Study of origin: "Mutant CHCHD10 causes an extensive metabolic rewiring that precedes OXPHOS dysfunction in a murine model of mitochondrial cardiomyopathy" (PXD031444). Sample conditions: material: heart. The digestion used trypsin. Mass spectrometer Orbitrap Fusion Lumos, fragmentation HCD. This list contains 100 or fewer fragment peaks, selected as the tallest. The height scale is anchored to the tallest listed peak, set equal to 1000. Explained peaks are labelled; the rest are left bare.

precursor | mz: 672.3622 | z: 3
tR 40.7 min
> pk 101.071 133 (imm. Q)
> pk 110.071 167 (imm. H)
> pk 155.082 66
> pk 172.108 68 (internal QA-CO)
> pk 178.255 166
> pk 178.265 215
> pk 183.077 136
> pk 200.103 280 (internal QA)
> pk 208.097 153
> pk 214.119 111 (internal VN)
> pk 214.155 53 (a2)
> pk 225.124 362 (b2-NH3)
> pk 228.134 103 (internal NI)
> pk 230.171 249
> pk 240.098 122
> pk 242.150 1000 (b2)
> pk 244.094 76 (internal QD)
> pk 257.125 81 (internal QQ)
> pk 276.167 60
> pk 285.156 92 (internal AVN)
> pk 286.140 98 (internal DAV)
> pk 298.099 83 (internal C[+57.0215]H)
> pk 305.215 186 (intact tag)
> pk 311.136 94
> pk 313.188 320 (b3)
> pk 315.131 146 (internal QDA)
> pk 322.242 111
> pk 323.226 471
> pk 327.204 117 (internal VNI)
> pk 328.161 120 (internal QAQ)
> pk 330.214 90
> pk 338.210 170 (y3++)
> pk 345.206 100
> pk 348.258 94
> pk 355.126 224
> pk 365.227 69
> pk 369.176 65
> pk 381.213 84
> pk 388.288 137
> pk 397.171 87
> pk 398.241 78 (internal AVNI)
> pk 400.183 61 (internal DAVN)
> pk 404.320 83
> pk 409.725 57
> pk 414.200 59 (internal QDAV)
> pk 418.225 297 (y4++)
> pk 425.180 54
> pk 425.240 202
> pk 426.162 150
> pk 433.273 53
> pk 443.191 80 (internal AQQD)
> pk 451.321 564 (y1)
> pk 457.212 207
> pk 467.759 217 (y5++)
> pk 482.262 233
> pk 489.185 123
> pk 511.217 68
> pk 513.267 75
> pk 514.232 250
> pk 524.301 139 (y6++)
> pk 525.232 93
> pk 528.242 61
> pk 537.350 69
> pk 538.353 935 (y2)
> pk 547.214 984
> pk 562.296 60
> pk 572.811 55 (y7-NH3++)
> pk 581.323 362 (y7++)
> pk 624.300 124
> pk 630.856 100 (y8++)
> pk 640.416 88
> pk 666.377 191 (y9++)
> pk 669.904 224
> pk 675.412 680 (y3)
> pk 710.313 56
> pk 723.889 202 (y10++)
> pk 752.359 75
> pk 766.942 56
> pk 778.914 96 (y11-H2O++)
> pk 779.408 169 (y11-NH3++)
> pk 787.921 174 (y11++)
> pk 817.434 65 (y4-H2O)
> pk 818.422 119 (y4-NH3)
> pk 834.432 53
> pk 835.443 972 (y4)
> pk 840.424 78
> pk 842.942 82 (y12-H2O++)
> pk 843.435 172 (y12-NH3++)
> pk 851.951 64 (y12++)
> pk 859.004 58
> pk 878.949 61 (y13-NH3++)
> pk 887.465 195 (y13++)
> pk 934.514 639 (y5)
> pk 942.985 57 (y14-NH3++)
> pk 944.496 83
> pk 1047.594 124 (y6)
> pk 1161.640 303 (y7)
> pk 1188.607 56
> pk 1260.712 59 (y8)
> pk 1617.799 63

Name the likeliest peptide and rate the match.
LQAQQDAVNIVC[+57.0215]HSK[+304.2071] (confident)

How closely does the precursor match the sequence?
The calculated m/z equals 672.3603; accordingly, the error equals +2.8 ppm.

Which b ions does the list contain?
b2 and b3.

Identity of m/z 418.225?
At m/z 418.225 the ion is y4++, which denotes the last 4 residues (CHSK), charge 2+.

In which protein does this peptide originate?
26S proteasome non-ATPase regulatory subunit 4 (Psmd4, O35226), residues 26 to 40.